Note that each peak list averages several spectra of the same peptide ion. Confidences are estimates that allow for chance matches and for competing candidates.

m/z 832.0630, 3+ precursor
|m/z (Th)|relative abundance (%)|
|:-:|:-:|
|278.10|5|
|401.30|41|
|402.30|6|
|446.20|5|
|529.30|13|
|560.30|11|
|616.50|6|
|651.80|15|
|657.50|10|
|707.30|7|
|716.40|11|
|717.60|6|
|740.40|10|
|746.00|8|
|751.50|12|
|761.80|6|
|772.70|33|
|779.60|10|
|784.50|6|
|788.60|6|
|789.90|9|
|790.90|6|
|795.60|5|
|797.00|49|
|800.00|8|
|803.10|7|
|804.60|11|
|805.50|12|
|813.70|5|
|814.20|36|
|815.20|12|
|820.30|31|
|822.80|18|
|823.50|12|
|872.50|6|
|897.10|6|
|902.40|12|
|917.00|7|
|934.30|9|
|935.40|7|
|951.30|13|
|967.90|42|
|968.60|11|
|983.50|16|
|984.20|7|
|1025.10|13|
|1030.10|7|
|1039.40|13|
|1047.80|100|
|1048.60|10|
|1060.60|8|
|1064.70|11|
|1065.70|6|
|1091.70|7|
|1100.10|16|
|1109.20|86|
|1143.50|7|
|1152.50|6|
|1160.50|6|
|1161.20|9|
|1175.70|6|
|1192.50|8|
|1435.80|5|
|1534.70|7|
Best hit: NYPANPFFLQNQSTSQQQPER, 99%
Modified residues: none
Chemical formula: C109H160N32O36
Theoretical neutral mass: 2493.1673 Da
Matched intensity: 50%
Protein match: Probable nucleoporin C890.06 (SPAC890.06, Q9URX8)
Residues: 385-405
Taxon: Schizosaccharomyces pombe
Peak annotations: [(278.10, "b2+"), (401.30, "y3+"), (402.30, "y3+ isotope"), (446.20, "b4+"), (529.30, "y4+"), (560.30, "b5+"), (651.80, "y11++"), (657.50, "y5+"), (772.70, "y13++"), (803.10, "b14-H2O++"), (872.50, "y7+"), (967.90, "y16++"), (983.50, "b17++"), (1025.10, "y17++"), (1047.80, "b18++"), (1064.70, "b9+"), (1065.70, "b9+ isotope"), (1100.10, "y19-H2O++"), (1109.20, "y19++"), (1160.50, "b20++"), (1192.50, "b10+")]

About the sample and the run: Source species: Schizosaccharomyces pombe. Peptides were fragmented with CID. MS2 resolution: low (0.5 m/z tolerance).